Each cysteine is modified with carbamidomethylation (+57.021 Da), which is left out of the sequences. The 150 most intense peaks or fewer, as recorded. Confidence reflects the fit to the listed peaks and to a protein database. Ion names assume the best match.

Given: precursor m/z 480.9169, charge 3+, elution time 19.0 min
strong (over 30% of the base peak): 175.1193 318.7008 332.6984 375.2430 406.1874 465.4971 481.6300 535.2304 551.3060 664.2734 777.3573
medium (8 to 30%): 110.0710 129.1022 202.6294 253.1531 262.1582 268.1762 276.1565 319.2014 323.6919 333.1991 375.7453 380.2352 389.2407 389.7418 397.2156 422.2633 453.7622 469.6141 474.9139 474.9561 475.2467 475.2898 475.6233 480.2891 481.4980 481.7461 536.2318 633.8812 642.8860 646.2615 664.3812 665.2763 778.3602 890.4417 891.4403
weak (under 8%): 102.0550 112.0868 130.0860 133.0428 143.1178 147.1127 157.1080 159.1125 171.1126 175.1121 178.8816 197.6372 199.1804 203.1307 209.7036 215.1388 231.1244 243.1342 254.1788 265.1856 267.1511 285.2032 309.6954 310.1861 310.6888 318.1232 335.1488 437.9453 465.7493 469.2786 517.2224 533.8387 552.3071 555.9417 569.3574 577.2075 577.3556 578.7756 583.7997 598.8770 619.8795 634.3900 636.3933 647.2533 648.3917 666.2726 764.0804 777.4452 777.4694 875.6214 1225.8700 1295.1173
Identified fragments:
175.1193: y1
335.1488: y2
406.1874: y3
535.2304: y4
664.2734: y5
777.3573: y6
890.4417: y7
578.7756: y9^2
285.2032: b2
422.2633: b3
551.3060: b4
276.1565: b4^2
332.6984: b5^2
777.4694: b6
389.2407: b6^2
453.7622: b7^2
157.1080: y1-H2O
318.1232: y2-NH3
517.2224: y4-H2O
646.2615: y5-H2O
268.1762: b2-NH3
202.6294: b3-H2O^2
267.1511: b4-H2O^2
323.6919: b5-H2O^2
380.2352: b6-H2O^2
474.9139: precursor-H2O^3
475.2467: precursor-NH3^3
215.1388: internal-EL-CO
243.1342: internal-EL
102.0550: imm(E)
110.0710: imm(H)
112.0868: imm(R-NH3)
133.0428: imm(C(cam))
203.1307: b3-H2O^2 13C
333.1991: b5^2 13C
389.7418: b6^2 13C
536.2318: y4 13C
552.3071: b4 13C
665.2763: y5 13C
778.3602: y6 13C
891.4403: y7 13C
Likeliest peptide: RKHELLEEACR [99%]
Elemental formula: C59H101N21O19S
Precursor mass error: -1.0 ppm
Explained intensity: 55%
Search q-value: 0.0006

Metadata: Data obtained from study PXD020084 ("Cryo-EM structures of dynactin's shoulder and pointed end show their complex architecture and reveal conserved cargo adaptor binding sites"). Source species: Homo sapiens. Purified dynactin crosslinked with BS3, acetone precipitated, reduced, alkylated, Lys-C/trypsin digested; crosslinks enriched by SCX or peptide SEC fractionation; nanoLC on 50 cm EASY-Spray column, Orbitrap Fusion Lumos data-dependent acquisition. The sample: run type: fraction series; material: purified dynactin complex from brain; treatment: BS3 crosslinking; dose: 1.5 mM BS3; time: 2 hours crosslinking at 4 °C; extract: strong cation exchange crosslink enrichment; fraction: SCX fractions 24-27. For digestion, trypsin was used. Acquired on Orbitrap Fusion Lumos.